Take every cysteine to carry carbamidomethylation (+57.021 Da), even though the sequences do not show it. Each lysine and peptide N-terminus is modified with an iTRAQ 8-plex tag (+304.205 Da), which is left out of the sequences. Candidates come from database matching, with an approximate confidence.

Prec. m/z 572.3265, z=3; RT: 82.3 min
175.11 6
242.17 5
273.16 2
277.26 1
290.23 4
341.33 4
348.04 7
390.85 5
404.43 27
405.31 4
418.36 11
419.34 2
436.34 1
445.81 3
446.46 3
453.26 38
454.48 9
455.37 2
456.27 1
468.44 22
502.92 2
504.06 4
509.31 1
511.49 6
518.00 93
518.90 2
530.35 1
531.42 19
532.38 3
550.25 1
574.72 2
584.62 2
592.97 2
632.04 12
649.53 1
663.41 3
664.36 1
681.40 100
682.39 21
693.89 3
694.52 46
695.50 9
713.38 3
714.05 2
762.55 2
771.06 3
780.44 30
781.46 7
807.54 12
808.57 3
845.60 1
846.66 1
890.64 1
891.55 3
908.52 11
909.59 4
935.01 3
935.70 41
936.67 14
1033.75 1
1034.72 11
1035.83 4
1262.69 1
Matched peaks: 175.11 y1 | 290.23 y2 | 453.26 y3 | 681.40 y5 | 341.33 y5^2+ | 780.44 y6 | 390.85 y6^2+ | 908.52 y7 | 511.49 y8^2+ | 418.36 b1 | 531.42 b2 | 694.52 b3 | 807.54 b4 | 404.43 b4^2+ | 935.70 b5 | 468.44 b5^2+ | 1034.72 b6 | 518.00 b6^2+ | 574.72 b7^2+ | 632.04 b8^2+ | 713.38 b9^2+ | 771.06 b10^2+ | 663.41 y5-18 | 891.55 y7-17 | 445.81 y7-18^2+ | 419.34 b1 isotope | 532.38 b2 isotope | 664.36 y5-18 isotope | 682.39 y5 isotope | 695.50 b3 isotope | 781.46 y6 isotope | 808.57 b4 isotope | 909.59 y7 isotope | 936.67 b5 isotope | 1035.83 b6 isotope
Proposed peptide: ILYLQVLDYDR
Estimated probability: 0.99
Alternative assignments: -
Monoisotopic mass: 1713.9608 Da; Share of listed intensity explained: 90%; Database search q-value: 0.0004; Source protein: Synaptotagmin-7 (Syt7, Q62747); Residues: 218-228; Observed mass: 1713.958 Da

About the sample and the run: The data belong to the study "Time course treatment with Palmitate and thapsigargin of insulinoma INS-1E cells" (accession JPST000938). The biological material was derived from Rattus rattus. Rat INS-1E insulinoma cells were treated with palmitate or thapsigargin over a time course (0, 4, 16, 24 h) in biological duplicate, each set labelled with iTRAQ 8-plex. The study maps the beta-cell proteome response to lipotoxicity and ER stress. The sample: material: INS-1E insulinoma cells; strain: INS-1E. Cleaved with trypsin. Peptides were fragmented with CID and the spectra were recorded on LTQ Orbitrap Velos. Expect fragment mass errors of up to 0.5 m/z.